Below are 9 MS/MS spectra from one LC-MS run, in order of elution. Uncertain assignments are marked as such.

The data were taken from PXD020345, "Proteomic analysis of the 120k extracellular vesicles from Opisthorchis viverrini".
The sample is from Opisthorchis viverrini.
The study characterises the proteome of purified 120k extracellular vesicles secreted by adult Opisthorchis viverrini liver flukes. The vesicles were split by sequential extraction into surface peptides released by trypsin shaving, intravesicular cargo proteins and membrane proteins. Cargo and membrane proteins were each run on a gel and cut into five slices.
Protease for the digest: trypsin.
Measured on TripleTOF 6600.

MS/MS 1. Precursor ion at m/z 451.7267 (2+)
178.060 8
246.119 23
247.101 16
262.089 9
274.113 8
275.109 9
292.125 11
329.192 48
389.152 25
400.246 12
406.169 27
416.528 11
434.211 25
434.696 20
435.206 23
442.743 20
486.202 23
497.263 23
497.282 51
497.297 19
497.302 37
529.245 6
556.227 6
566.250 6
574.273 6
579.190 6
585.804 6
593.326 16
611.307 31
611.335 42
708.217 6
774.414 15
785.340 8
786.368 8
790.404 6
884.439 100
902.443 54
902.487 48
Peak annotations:
329.192: y3
400.246: y4
497.282: y5
611.335: y6
774.414: y7
292.125: b2
406.169: b3
574.273: b5
274.113: b2-H2O
275.109: b2-NH3
389.152: b3-NH3
486.202: b4-NH3
902.443: precursor
Best match: QYNPAPGR (prob. 95%)

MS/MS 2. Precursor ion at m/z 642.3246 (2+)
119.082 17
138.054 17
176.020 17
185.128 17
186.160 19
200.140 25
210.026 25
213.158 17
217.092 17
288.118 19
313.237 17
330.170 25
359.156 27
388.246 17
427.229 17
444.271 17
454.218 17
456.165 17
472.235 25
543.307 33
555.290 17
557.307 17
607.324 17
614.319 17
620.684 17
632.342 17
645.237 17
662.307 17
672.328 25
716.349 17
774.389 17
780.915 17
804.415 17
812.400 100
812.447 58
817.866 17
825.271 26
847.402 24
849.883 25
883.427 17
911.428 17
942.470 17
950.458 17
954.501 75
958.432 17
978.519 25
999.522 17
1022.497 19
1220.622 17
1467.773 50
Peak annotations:
543.307: y5
812.400: y8
883.427: y9
954.501: y10
330.170: b3
472.235: b5
911.428: b10
454.218: b5-H2O
Best match: TDIAAPGDIGPEK (prob. 90%)

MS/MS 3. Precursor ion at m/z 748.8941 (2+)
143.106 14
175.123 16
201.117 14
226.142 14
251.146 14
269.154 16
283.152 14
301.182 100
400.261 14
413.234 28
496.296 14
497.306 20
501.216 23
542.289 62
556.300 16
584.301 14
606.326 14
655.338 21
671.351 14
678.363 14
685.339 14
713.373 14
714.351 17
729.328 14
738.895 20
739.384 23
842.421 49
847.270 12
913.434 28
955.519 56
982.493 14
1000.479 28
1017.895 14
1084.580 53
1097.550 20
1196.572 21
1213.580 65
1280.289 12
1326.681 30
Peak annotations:
301.182: y3
400.261: y4
497.306: y5
713.373: y7
842.421: y8
955.519: y9
1084.580: y10
1213.580: y11
1326.681: y12
413.234: b4
542.289: b5
913.434: b8
1000.479: b9
1097.550: b10
1196.572: b11
655.338: y12-NH3²⁺
982.493: b9-H2O
501.216: internal-EEIE
Best match: VAIEEIEESPVPGK (prob. 99%)

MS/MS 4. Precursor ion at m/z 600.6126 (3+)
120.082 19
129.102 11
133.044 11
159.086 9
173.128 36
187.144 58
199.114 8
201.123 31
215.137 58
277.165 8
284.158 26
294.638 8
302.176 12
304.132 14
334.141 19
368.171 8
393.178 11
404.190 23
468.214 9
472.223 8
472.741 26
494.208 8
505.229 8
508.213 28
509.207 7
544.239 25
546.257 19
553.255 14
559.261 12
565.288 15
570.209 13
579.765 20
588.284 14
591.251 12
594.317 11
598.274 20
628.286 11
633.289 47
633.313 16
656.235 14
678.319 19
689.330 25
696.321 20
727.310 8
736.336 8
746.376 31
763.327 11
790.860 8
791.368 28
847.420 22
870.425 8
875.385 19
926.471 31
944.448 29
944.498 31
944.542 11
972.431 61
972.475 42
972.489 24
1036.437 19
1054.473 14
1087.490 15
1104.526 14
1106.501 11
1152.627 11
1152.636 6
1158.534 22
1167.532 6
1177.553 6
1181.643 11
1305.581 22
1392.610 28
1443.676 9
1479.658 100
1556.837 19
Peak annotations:
546.257: y4
633.289: y5
746.376: y6
847.420: y7
944.498: y8
472.741: y8²⁺
1104.526: y9
736.336: y12²⁺
201.123: b2
696.321: b7
1054.473: b10
1167.532: b11
926.471: y8-H2O
1087.490: y9-NH3
544.239: y9-NH3²⁺
727.310: y12-H2O²⁺
791.368: y14-H2O²⁺
678.319: b7-H2O
1036.437: b10-H2O
1479.658: b14-H2O
173.128: a2
472.223: internal-C[Carbamidomethyl]PTI
120.082: imm(F)
133.044: imm(C(cam))
Best match: TVAGYGFC[Carbamidomethyl]PTISNEQR (prob. 99%)

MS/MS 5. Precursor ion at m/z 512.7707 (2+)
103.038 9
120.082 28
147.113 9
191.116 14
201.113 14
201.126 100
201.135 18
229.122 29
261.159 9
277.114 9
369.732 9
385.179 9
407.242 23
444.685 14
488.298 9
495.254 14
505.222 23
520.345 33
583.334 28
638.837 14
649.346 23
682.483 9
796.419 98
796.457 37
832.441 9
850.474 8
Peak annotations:
147.113: y1
407.242: y3
649.346: y5
796.419: y6
229.122: b2
505.222: b4
201.126: a2
261.159: internal-LF
277.114: internal-FE
120.082: imm(F)
Best match: DLFELPYK (prob. 90%)

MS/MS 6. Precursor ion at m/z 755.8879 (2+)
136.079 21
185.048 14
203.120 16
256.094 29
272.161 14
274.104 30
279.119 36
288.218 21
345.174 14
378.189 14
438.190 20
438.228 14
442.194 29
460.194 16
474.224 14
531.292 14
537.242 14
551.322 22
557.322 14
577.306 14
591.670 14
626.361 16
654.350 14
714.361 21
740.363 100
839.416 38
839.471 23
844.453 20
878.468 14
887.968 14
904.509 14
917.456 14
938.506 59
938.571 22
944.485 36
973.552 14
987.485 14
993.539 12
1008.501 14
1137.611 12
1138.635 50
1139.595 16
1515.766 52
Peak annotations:
577.306: y5
740.363: y6
839.416: y7
938.506: y8
1138.635: y10
274.104: b3
460.194: b5
185.048: b2-H2O
256.094: b3-H2O
442.194: b5-H2O
654.350: b7-H2O
345.174: internal-SAVS
136.079: imm(Y)
Best match: DSAVSIVVYDVTSR (prob. 98%)

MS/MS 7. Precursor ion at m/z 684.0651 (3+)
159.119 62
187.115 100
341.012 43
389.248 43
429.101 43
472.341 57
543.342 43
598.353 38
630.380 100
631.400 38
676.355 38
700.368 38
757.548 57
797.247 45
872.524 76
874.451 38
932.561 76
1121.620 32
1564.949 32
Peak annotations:
472.341: y4
543.342: y5
630.380: y6
872.524: y8
598.353: y11²⁺
1564.949: y15
932.561: y18²⁺
187.115: b2
Best match: SVALDSGPKPLIELSAIIAR (prob. 90%)

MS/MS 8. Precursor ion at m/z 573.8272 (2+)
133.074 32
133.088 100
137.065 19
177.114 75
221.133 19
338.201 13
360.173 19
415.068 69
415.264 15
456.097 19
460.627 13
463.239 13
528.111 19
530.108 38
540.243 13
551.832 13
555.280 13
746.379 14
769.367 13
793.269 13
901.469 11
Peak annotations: -
Best match: none found

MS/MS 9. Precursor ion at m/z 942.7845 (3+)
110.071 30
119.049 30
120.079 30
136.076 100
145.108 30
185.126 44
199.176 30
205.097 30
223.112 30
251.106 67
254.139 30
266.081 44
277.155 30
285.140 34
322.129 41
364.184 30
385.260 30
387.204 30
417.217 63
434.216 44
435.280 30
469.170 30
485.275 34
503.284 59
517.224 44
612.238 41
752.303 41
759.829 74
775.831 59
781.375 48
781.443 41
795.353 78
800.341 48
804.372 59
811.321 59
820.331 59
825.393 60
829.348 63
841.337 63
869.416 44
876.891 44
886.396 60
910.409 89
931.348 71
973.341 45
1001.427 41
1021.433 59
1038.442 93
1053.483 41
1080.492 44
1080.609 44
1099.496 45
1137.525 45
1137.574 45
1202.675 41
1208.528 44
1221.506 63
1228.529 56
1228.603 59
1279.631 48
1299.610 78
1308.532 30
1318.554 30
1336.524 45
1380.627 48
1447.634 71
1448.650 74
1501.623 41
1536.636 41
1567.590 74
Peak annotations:
503.284: y4
781.375: y6
910.409: y7
1038.442: y8
1137.574: y9
1208.528: y10
1279.631: y11
1380.627: y12
886.396: b8
1099.496: b10
1228.603: b11
1299.610: b12
485.275: y4-H2O
1021.433: y8-NH3
869.416: b8-NH3
120.079: imm(F)
136.076: imm(Y)
Best match: LSDALEQENVEAFTAAVQEYDNITR (prob. 90%)